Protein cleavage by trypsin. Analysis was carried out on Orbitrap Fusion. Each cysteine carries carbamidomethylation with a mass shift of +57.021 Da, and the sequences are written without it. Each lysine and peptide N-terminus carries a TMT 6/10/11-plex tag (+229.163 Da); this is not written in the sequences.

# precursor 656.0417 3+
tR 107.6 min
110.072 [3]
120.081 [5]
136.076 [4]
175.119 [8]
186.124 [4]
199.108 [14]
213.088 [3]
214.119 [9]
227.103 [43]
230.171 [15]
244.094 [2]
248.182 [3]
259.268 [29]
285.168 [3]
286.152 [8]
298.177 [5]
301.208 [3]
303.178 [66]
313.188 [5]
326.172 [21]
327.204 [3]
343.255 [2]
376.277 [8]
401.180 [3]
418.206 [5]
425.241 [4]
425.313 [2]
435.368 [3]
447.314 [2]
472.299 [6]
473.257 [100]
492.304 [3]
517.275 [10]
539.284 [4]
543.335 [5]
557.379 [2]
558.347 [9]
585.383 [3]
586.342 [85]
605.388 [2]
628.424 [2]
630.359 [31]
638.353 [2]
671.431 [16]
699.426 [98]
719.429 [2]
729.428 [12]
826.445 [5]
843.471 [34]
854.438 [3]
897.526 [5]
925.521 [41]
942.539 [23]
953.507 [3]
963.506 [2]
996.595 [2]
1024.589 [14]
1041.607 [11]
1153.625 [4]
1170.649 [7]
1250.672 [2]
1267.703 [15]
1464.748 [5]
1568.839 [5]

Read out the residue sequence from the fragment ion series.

Precursor m/z = 656.0417, charge = 3+, neutral mass = 1965.103 Da.

With water plus a proton (19.018) as the starting point, the y ladder from the C-terminus reads:
y1 175.119: +156.101 = R
y2 303.178: +128.059 = Q
y3 418.206: +115.028 = D
y4 517.275: +99.069 = V
y5 630.359: +113.084 = L/I
y6 729.428: +99.069 = V
y7 843.471: +114.043 = N
y8 942.539: +99.068 = V
y9 1041.607: +99.068 = V
y10 1170.649: +129.042 = E
y11 1267.703: +97.054 = P
What remains between the final y ion and the whole peptide (MH+)? 698.41 = an unassigned stretch

b ladder, starting at 1.007 for a proton, read from the N-terminus:
b1 301.208: +300.201 = A with the terminal +229.16
b3 473.257: +172.049 = a gap (could be D + G, in either order)
b4 586.342: +113.085 = L/I
b5 699.426: +113.084 = L/I
b7 925.521: +226.095 = a gap (could be E + P, in either order)
b8 1024.589: +99.068 = V

From these steps alone: A[172.049]LLPEVVNVLVDQR. Leu and Ile weigh the same, so both are written L.

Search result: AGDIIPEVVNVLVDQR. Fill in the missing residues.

- GD: calculated 172.048, observed 172.049
Total: 1965.110 Da calculated, 1965.103 Da from the precursor.

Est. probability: 0.99
Assignments: b3 = 473.257, b5 = 699.426, b4 = 586.342, y2 = 303.178, int PE = 227.103, b7 = 925.521, y7 = 843.471, y5 = 630.359, y8 = 942.539, int PEV = 326.172, a5 = 671.431, intact tag = 230.171, y11 = 1267.703, int PE-CO = 199.108, b8 = 1024.589, y6 = 729.428, y9 = 1041.607, y4 = 517.275, a4 = 558.347, int VN = 214.119, y1 = 175.119, y2-NH3 = 286.152, y10 = 1170.649, y3 = 418.206, int VVN = 313.188, a7 = 897.526, y7-NH3 = 826.445, int VN-CO = 186.124, int PEVVN = 539.284, y10-NH3 = 1153.625, int PEVV = 425.241, y3-NH3 = 401.180, int NVL = 327.204, b1 = 301.208, y2-H2O = 285.168, a8 = 996.595, int PEVVNV = 638.353, int DQ = 244.094, y11-NH3 = 1250.672